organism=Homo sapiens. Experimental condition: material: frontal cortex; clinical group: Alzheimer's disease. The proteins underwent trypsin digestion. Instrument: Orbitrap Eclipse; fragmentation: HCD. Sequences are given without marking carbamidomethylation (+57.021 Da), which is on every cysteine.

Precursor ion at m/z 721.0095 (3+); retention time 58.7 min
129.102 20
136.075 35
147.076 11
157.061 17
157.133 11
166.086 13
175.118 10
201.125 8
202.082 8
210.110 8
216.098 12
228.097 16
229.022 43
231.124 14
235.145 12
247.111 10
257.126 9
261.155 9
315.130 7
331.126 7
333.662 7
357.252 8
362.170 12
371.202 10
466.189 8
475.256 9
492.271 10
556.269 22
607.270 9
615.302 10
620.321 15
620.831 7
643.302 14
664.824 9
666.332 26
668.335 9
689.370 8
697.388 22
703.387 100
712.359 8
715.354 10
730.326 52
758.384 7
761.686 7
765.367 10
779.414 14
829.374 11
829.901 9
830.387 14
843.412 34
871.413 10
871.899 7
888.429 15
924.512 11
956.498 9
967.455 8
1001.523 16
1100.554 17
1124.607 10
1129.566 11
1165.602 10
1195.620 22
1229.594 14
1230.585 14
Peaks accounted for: 175.12 (y1 +R), 556.27 (y4 +PHM[+15.9949]), 643.30 (y5 +S), 730.33 (y6 +S), 843.41 (y7 +I), 956.50 (y8 +I), 1100.55 (y10 +GS), 1229.59 (y11 +E), 615.30 (y11²⁺), 664.82 (y12²⁺ +V), 765.37 (y14²⁺ +SN), 829.90 (y15²⁺ +E), 492.27 (y4-CH4SO), 666.33 (y6-CH4SO), 779.41 (y7-CH4SO), 1165.60 (y11-CH4SO), 157.06 (b2-H2O), 228.10 (b3-H2O), 147.08 (a2), 216.10 (SAG internal), 331.13 (ESN internal)
Peptide: SSAGSLESNVEGSIISSPHM[+15.9949]R
Match confidence: 0.99
Other candidates: none found
Mods: oxidation on M20
Molecular formula: C87H145N27O35S
Backbone bonds with an ion: 11 of 20
Protein's organism: Homo sapiens
Stretches of unproven order: S1-L6, S8-N9, G12-S13, P18-M20